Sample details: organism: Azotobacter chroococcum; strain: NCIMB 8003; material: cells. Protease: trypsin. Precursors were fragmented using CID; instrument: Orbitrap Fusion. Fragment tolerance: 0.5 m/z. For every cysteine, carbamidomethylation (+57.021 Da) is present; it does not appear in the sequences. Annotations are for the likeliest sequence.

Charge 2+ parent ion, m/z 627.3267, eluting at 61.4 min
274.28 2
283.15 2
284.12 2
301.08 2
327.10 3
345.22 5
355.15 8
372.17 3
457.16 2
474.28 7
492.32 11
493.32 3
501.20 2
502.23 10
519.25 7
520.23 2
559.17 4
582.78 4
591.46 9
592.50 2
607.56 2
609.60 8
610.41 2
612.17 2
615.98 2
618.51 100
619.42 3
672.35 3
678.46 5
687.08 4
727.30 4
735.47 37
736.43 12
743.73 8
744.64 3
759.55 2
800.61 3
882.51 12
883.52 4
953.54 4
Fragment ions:
274.28	y2
283.15	b3-H2O
284.12	b3-NH3
301.08	b3
345.22	y3
355.15	b4-NH3
372.17	b4
474.28	y4-H2O
492.32	y4
493.32	y4+i
501.20	b5-H2O
502.23	b5-NH3
519.25	b5
520.23	b5+i
559.17	b6-NH3
591.46	y5
592.50	y5+i
618.51	parent-H2O^2
678.46	y6
735.47	y7
736.43	y7+i
882.51	y8
883.52	y8+i
953.54	y9
Likeliest peptide: QGDAFGSVFAVR
Probability: 0.99
Modified residues: none | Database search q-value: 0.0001